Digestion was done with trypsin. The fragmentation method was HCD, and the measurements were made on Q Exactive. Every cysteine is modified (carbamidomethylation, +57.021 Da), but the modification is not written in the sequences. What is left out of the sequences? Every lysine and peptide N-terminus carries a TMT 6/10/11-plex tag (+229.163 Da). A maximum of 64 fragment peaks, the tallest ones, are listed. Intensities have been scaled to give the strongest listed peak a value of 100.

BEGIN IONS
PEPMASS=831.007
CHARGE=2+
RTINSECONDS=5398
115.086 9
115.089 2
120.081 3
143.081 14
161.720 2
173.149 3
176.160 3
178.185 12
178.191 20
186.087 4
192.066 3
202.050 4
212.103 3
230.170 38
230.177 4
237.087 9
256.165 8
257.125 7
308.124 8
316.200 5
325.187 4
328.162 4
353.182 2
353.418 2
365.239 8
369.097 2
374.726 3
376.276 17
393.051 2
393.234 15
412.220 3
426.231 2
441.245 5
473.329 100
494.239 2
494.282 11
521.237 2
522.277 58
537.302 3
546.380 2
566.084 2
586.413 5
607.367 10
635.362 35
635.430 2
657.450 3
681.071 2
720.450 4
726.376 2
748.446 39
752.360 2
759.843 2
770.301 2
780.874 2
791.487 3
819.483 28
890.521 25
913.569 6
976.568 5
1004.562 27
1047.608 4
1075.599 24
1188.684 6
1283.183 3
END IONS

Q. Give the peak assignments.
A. 115.086 is internal AA-CO, 143.081 is internal AA, 186.087 is internal AN, 230.170 is tag ion, 256.165 is internal LAA, 257.125 is internal AAN, 328.162 is internal AANA, 365.239 is a1, 376.276 is y1, 393.234 is b1, 473.329 is y2, 494.282 is a2, 522.277 is b2, 586.413 is y3, 607.367 is a3, 635.362 is b3, 657.450 is y4, 720.450 is a4, 748.446 is b4, 791.487 is a5, 819.483 is b5, 890.521 is b6, 913.569 is y7, 976.568 is a7, 1004.562 is b7, 1047.608 is a8, 1075.599 is b8, 1188.684 is b9

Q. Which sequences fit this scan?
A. YEILAANAIPK
Reliability: firm, 99%